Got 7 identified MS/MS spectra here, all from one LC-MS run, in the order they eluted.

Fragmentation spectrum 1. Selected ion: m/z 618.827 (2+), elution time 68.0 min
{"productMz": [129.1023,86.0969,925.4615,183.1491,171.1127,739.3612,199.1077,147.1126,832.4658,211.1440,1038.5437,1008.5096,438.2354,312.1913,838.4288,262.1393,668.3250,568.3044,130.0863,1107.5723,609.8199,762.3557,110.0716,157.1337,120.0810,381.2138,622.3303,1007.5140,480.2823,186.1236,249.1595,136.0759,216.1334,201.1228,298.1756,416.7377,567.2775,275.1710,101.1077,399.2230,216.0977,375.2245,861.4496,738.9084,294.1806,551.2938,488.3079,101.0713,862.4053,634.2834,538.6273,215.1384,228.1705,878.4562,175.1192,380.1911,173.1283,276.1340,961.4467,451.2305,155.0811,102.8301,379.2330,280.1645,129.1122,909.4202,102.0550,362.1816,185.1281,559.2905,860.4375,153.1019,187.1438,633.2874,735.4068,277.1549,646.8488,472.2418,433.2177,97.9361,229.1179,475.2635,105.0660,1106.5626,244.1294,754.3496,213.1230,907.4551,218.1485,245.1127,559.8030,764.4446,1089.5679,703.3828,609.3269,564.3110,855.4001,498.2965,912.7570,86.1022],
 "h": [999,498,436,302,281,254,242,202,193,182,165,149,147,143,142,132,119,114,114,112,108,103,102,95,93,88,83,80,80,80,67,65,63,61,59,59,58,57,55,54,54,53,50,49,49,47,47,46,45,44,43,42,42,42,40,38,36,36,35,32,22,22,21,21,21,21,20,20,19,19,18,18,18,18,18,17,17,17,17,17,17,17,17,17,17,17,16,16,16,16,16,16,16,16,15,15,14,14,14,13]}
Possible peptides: {"TPLSVATEYGAK": "99%"}
Peptide ends: one end was not made by the enzyme
Labelled peaks: [(86.0969, "Imm-L/I"), (101.1077, "Imm-K"), (102.0550, "Imm-E"), (129.1023, "y1-H2O"), (130.0863, "y1-NH3"), (136.0759, "Imm-Y"), (147.1126, "y1"), (171.1127, "a2"), (183.1491, "internal PL-CO"), (199.1077, "b2"), (201.1228, "y2-NH3"), (211.1440, "internal PL"), (218.1485, "y2"), (275.1710, "y3"), (280.1645, "internal PLS-H2O"), (294.1806, "b3-H2O"), (298.1756, "internal PLS"), (312.1913, "b3"), (381.2138, "b4-H2O"), (399.2230, "b4"), (438.2354, "y4"), (480.2823, "b5-H2O"), (498.2965, "b5"), (567.2775, "y5"), (568.3044, "y11 2+"), (609.8199, "prec-H2O 2+"), (668.3250, "y6"), (739.3612, "y7"), (838.4288, "y8"), (907.4551, "y9-H2O"), (925.4615, "y9"), (1038.5437, "y10")]

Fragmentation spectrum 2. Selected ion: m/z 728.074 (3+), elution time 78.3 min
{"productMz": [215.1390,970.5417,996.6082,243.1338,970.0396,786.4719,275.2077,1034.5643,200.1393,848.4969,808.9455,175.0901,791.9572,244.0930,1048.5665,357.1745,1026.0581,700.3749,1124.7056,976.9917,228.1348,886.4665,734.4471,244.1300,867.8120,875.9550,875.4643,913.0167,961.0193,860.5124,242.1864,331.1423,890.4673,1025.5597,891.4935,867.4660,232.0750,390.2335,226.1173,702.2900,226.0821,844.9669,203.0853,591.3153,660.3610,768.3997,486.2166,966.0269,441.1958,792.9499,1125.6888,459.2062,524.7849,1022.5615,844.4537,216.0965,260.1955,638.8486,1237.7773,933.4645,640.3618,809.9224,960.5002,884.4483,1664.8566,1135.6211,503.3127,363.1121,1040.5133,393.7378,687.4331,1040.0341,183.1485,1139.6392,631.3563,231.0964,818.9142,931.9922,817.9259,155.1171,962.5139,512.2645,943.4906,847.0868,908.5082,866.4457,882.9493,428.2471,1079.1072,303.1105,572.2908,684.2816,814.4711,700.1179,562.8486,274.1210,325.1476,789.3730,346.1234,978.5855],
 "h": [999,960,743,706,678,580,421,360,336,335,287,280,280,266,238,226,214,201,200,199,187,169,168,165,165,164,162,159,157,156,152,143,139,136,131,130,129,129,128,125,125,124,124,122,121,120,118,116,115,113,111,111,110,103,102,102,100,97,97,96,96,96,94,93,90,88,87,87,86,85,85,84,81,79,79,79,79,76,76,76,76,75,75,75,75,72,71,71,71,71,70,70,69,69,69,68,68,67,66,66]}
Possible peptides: {"IENELDTEIKPIPSVIDKK isolated at M+1": "99%"}
Species: Nematostella vectensis
Labelled peaks: [(215.1390, "a2"), (216.0965, "internal EN-CO"), (226.0821, "internal EN-H2O"), (231.0964, "internal TE"), (242.1864, "internal IK"), (243.1338, "b2"), (244.0930, "internal EN"), (244.1300, "internal DK"), (275.2077, "y2"), (346.1234, "internal DTE"), (357.1745, "b3"), (390.2335, "y3"), (393.7378, "y7 2+"), (459.2062, "internal ELDT"), (486.2166, "b4"), (503.3127, "y4"), (562.8486, "y10 2+"), (640.3618, "internal PSVIDK"), (734.4471, "y13 2+"), (786.4719, "y7"), (791.9572, "y14 2+"), (848.4969, "y15 2+"), (913.0167, "y16 2+"), (961.0193, "y17-H2O 2+"), (970.0396, "y17 2+"), (970.5417, "y17 2+ isotope"), (978.5855, "y9-H2O"), (996.6082, "y9"), (1025.5597, "y18-H2O 2+"), (1026.0581, "y18-NH3 2+"), (1034.5643, "y18 2+"), (1124.7056, "y10"), (1237.7773, "y11")]

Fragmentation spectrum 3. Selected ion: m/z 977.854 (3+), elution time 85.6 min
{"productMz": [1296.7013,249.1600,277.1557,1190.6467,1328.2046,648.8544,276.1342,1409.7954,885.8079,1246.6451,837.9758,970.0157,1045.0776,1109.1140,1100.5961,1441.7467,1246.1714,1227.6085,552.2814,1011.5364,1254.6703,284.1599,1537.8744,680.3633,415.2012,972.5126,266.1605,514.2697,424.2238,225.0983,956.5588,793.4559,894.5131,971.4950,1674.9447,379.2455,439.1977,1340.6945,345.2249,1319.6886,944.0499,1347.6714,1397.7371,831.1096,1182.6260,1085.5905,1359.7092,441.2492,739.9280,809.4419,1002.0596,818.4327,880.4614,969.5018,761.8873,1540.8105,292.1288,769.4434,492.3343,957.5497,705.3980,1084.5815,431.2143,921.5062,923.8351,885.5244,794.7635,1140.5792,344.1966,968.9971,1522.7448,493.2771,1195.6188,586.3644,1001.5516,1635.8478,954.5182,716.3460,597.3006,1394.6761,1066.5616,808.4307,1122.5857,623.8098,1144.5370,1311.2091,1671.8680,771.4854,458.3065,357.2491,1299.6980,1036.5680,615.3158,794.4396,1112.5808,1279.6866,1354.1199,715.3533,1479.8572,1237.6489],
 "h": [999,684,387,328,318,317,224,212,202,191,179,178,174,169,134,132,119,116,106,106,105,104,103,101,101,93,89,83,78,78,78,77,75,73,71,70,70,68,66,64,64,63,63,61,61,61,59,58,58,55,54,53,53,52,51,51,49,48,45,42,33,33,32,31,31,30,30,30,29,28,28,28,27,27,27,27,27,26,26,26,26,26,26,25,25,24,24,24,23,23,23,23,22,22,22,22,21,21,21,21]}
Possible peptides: {"YIFQYQSDVIHKIPNEANK[+57.0215]QIGLR": "90%"}
Species: Nematostella vectensis
Labelled peaks: [(249.1600, "a2"), (266.1605, "internal HK"), (276.1342, "internal FQ"), (277.1557, "b2"), (292.1288, "internal QY"), (345.2249, "y3"), (379.2455, "internal IHK"), (424.2238, "b3"), (439.1977, "internal FQY"), (458.3065, "y4"), (552.2814, "b4"), (586.3644, "y5"), (648.8544, "y11 2+"), (705.3980, "y12 2+"), (715.3533, "b5"), (761.8873, "b12 2+"), (769.4434, "y13 2+"), (771.4854, "y6"), (818.4327, "b13 2+"), (837.9758, "y14 2+"), (885.5244, "y7"), (885.8079, "y22 3+"), (894.5131, "y15 2+"), (944.0499, "y16 2+"), (956.5588, "y8"), (1001.5516, "y17 2+"), (1002.0596, "y17 2+ isotope"), (1036.5680, "y18-NH3 2+"), (1045.0776, "y18 2+"), (1085.5905, "y9"), (1100.5961, "y19-NH3 2+"), (1109.1140, "y19 2+"), (1144.5370, "b9"), (1182.6260, "y10-NH3"), (1190.6467, "y20 2+"), (1237.6489, "b20 2+"), (1246.1714, "y21-NH3 2+"), (1254.6703, "y21 2+"), (1279.6866, "y11-NH3"), (1296.7013, "y11"), (1319.6886, "y22-NH3 2+"), (1328.2046, "y22 2+"), (1394.6761, "b11"), (1409.7954, "y12"), (1522.7448, "b12"), (1537.8744, "y13"), (1635.8478, "b13"), (1674.9447, "y14")]

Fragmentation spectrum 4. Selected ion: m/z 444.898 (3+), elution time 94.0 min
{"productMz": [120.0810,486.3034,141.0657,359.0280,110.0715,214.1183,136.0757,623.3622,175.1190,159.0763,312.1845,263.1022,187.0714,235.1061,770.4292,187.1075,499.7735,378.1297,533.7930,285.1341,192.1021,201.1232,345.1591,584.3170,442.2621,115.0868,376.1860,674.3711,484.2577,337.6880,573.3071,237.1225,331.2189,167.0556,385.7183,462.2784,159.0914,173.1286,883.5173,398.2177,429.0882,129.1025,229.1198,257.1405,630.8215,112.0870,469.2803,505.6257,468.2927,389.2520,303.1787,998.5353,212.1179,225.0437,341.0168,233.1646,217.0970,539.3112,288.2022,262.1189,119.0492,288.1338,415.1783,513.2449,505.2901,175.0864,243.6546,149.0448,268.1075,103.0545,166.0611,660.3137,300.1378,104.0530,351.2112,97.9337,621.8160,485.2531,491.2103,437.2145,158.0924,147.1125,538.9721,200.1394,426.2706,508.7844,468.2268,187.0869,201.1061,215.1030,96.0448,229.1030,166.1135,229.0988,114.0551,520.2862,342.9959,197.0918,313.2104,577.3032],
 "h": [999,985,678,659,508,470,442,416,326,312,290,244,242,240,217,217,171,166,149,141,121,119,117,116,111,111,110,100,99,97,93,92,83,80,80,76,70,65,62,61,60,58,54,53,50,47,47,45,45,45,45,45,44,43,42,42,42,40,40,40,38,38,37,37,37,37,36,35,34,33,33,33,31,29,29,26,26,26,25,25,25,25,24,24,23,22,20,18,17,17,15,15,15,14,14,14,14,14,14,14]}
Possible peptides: {"ADFDLFHPTLR isolated at M+1": "99%"}
Species: Nematostella vectensis
Labelled peaks: [(110.0715, "Imm-H"), (112.0870, "Imm-R-NH3"), (120.0810, "Imm-F"), (158.0924, "y1-NH3"), (159.0763, "a2"), (175.1190, "y1"), (187.0714, "b2"), (201.1232, "internal DL-CO"), (229.1198, "internal DL"), (235.1061, "internal DF-CO"), (243.6546, "y4 2+"), (257.1405, "internal FH-CO"), (263.1022, "internal DF"), (285.1341, "internal FH"), (288.2022, "y2"), (303.1787, "y5-H2O 2+"), (312.1845, "y5 2+"), (376.1860, "internal FDL"), (378.1297, "internal DFD"), (385.7183, "y6 2+"), (389.2520, "y3"), (398.2177, "internal LFH"), (442.2621, "y7 2+"), (468.2927, "y4-H2O"), (469.2803, "y4-NH3"), (486.3034, "y4"), (491.2103, "internal DFDL"), (499.7735, "y8 2+"), (513.2449, "internal DLFH"), (573.3071, "y9 2+"), (621.8160, "y10-H2O 2+"), (623.3622, "y5"), (630.8215, "y10 2+"), (770.4292, "y6"), (883.5173, "y7"), (998.5353, "y8")]

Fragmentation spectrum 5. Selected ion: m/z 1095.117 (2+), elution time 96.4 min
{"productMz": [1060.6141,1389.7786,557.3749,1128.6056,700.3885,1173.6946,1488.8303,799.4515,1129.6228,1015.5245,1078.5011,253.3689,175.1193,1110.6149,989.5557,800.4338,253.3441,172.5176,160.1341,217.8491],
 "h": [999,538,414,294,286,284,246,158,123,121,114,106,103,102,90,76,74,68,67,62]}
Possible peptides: {"LSKEELVSEIPKYDGLIVR isolated at M+1": "90%"}
Species: Nematostella vectensis
Labelled peaks: [(175.1193, "y1"), (557.3749, "y5"), (700.3885, "b6"), (799.4515, "b7"), (1015.5245, "b9"), (1060.6141, "y9"), (1110.6149, "b10-H2O"), (1128.6056, "b10"), (1173.6946, "y10"), (1389.7786, "y12"), (1488.8303, "y13")]

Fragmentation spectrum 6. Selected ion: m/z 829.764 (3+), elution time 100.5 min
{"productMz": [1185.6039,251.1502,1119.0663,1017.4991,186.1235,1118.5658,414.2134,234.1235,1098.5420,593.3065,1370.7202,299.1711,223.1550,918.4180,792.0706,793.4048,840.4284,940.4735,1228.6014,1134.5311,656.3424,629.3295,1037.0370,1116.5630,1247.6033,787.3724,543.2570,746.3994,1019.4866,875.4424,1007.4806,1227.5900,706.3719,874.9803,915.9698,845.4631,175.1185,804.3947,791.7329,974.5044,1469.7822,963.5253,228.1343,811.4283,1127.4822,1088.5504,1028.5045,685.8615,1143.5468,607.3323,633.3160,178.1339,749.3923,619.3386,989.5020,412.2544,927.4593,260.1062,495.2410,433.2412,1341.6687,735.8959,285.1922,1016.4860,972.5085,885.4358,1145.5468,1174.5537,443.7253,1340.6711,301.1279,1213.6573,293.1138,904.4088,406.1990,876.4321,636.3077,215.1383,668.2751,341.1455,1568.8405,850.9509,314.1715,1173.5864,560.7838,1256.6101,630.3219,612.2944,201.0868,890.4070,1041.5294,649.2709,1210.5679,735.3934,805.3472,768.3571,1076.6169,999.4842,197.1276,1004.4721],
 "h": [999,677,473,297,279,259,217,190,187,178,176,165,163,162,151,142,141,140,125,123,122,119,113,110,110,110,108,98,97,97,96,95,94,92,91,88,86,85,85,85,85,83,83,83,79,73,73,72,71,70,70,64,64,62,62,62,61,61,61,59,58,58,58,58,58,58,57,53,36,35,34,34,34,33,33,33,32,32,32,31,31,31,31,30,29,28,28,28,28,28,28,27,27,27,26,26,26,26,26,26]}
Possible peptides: {"LHYEIMMVVGKPAGDVIC[+57.0215]QVAR isolated at M+1": "99%"}
Species: Nematostella vectensis
Labelled peaks: [(175.1185, "y1"), (186.1235, "internal GK"), (223.1550, "a2"), (228.1343, "internal QV"), (251.1502, "b2"), (285.1922, "internal VGK"), (293.1138, "internal YE"), (299.1711, "internal QVA"), (301.1279, "internal HY"), (341.1455, "internal PAGD"), (406.1990, "internal YEI"), (414.2134, "b3"), (543.2570, "b4"), (593.3065, "y11 2+"), (633.3160, "y5"), (656.3424, "b5"), (685.8615, "y13 2+"), (735.3934, "b13 2+"), (735.8959, "b13 2+ isotope"), (746.3994, "y6"), (787.3724, "b6"), (791.7329, "y21 3+"), (792.0706, "y21 3+ isotope"), (845.4631, "y7"), (915.9698, "y17 2+"), (918.4180, "b7"), (963.5253, "y18-H2O 2+"), (972.5085, "y18 2+"), (999.4842, "b8-H2O"), (1017.4991, "b8"), (1028.5045, "y19-NH3 2+"), (1037.0370, "y19 2+"), (1088.5504, "y10"), (1098.5420, "b9-H2O"), (1116.5630, "b9"), (1118.5658, "y20 2+"), (1119.0663, "y20 2+ isotope"), (1173.5864, "b10"), (1185.6039, "y11"), (1370.7202, "y13"), (1469.7822, "b13"), (1568.8405, "y15")]

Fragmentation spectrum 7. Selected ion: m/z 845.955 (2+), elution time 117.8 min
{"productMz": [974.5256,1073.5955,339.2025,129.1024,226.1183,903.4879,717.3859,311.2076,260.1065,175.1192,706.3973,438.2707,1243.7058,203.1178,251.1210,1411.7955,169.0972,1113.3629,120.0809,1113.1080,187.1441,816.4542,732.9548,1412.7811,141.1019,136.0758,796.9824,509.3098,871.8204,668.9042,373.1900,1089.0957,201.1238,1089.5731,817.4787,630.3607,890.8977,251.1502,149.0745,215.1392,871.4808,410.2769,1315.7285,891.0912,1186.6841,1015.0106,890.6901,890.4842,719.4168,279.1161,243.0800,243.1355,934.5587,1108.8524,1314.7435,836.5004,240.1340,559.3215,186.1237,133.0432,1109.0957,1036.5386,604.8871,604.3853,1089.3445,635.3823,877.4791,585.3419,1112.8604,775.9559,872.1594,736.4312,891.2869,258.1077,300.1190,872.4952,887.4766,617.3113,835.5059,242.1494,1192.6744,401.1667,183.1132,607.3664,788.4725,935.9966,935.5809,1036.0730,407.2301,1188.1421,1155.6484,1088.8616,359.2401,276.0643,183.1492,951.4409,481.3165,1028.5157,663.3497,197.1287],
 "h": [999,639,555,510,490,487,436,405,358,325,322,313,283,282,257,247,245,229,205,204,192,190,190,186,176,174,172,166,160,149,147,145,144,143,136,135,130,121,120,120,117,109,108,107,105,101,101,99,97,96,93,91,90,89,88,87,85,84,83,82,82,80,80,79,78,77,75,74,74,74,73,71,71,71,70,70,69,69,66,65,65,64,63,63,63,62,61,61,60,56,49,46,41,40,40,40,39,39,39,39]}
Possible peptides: {"FMPAGLVASVSAAEALR isolated at M+1": "99%"}
Species: Nematostella vectensis
Labelled peaks: [(120.0809, "Imm-F"), (175.1192, "y1"), (226.1183, "internal PAG"), (242.1494, "internal AGL"), (251.1210, "a2"), (279.1161, "b2"), (339.2025, "internal PAGL"), (359.2401, "y3"), (438.2707, "internal PAGLV"), (509.3098, "internal PAGLVA"), (559.3215, "y5"), (617.3113, "b6"), (630.3607, "y6"), (706.3973, "y15 2+"), (717.3859, "y7"), (816.4542, "y8"), (903.4879, "y9"), (974.5256, "y10"), (1073.5955, "y11"), (1186.6841, "y12"), (1243.7058, "y13"), (1314.7435, "y14"), (1411.7955, "y15")]

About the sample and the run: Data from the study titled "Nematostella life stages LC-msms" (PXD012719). The material is from Nematostella vectensis. Digestion was done with trypsin. Instrument: Q Exactive, HCD.